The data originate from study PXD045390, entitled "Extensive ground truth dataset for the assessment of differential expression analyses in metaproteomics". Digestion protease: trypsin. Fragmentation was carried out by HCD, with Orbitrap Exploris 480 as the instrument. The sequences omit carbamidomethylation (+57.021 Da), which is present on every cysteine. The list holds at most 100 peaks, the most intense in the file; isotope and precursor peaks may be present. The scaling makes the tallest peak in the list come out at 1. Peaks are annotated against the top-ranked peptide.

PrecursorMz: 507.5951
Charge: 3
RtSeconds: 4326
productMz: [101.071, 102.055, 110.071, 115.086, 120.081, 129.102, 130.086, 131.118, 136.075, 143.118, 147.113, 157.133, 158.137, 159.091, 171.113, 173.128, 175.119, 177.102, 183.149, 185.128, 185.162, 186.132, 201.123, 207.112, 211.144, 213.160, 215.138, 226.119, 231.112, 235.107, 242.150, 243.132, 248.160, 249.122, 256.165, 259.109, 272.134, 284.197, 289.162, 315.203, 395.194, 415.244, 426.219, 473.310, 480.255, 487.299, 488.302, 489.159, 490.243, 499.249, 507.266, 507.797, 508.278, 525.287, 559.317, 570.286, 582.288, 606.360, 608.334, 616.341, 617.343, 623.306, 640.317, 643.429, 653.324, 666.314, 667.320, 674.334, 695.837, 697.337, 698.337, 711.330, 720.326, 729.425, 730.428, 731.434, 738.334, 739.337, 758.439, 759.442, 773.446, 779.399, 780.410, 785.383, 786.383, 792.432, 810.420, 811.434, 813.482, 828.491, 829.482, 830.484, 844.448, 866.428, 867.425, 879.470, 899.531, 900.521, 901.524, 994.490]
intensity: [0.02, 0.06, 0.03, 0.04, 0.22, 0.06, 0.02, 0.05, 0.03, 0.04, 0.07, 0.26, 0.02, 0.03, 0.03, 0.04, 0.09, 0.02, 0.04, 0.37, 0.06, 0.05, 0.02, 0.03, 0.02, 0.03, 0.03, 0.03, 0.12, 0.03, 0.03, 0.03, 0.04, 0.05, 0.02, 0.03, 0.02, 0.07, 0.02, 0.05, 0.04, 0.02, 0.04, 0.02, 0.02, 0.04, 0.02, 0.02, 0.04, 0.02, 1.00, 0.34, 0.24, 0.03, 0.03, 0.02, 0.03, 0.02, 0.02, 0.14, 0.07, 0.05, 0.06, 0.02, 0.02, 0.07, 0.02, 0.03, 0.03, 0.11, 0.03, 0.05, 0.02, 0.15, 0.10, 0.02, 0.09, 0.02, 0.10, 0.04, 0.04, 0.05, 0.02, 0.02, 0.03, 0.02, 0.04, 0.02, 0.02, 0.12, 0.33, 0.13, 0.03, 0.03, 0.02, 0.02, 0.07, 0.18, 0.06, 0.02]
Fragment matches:
ion	m/z
y1	147.113
y1-H2O	129.102
y11²⁺	640.317
y3	315.203
b7-H2O	711.330
imm(W)	159.091
imm(Y)	136.075
b2	242.150
y12-NH3²⁺	695.837
y1-NH3	130.086
y7	879.470
y8	994.490
y5	606.360
y6	792.432
y2-NH3	201.123
imm(Q)	101.071
Matches:
* LQDGLDSWYKPAK	45%
* LQDGIDSWYKPAK	45%
I/L variants: identical fragment masses.
Measured neutral mass: 1519.763 Da